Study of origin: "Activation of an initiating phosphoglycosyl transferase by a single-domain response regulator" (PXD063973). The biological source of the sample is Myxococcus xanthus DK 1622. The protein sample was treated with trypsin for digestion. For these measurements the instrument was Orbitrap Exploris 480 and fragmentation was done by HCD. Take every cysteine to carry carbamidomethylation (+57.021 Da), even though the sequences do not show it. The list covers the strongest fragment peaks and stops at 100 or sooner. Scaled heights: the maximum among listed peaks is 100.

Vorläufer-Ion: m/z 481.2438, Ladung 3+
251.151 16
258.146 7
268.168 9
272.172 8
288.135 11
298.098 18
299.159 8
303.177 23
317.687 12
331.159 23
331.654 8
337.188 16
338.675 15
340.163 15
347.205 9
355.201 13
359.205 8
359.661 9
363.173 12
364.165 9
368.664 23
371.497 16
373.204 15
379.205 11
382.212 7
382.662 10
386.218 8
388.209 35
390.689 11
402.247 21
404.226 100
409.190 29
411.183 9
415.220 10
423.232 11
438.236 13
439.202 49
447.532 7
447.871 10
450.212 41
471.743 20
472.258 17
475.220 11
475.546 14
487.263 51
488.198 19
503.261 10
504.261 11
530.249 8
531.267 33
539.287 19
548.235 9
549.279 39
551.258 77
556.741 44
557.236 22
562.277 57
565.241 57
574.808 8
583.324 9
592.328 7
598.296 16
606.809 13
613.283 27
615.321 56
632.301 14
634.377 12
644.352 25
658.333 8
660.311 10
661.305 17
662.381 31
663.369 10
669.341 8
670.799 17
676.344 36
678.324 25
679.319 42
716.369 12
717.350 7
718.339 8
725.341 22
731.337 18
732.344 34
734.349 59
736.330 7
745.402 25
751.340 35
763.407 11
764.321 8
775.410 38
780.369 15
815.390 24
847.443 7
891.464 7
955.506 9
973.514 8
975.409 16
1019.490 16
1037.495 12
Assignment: GHPIGSLTQM[Oxidation]GTAR
Confidence: almost certain
Share of listed intensity explained: 33%
Bonds covered: 7 of 13
Organism: Myxococcus xanthus
Observed mass: 1440.710 Da
Residues the ladder does not order: G1-I4, G5-S6, T12-R14
Peaks accounted for: 347.205: y3 +TAR | 404.226: y4 +G | 551.258: y5 +M[Oxidation] | 679.319: y6 +Q | 340.163: y6(2+) | 780.369: y7 +T | 390.689: y7(2+) | 1037.495: y10 +GSL | 549.279: b6 | 763.407: b8 +LT | 382.212: b8(2+) | 891.464: b9 +Q | 386.218: y4-18 | 487.263: y5-64 | 661.305: y6-18 | 331.159: y6-18(2+) | 331.654: y6-17(2+) | 716.369: y7-64 | 1019.490: y10-18 | 615.321: y12-18(2+) | 531.267: b6-18 | 644.352: b7-18 | 745.402: b8-18 | 373.204: b8-18(2+) | 258.146: IGS internal | 268.168: PIG internal
Probably co-isolated: TDLHCHLDGSMR (3+, m/z 481.21): 450.212: y4 | 565.241: y5 | 678.324: y6 | 975.409: y8